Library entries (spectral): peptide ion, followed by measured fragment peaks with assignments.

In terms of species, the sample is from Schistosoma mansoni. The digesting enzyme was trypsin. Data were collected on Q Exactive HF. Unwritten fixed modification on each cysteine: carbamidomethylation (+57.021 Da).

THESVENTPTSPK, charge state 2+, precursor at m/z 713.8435
99.746|7%
112.603|8%
125.181|6%
125.976|7%
128.119|9%
129.102|11% "y1-18"
161.451|6%
168.453|7%
168.710|7%
185.545|6%
195.087|32%
198.385|34%
198.397|11%
200.185|10%
222.088|7%
226.473|7%
239.114|87% "b2"
244.166|21% "y2"
288.268|8%
331.197|11% "y3"
354.687|9%
363.632|11%
365.732|8%
368.156|27% "b3"
403.463|11%
409.549|9%
421.429|10%
529.300|17% "y5"
537.676|10%
744.381|15% "y7"
758.454|12%
817.316|15%
873.419|17%
972.501|17% "y9"
1059.531|66% "y10"
1146.471|16%
1188.571|100% "y11"
Match confidence: high, 99%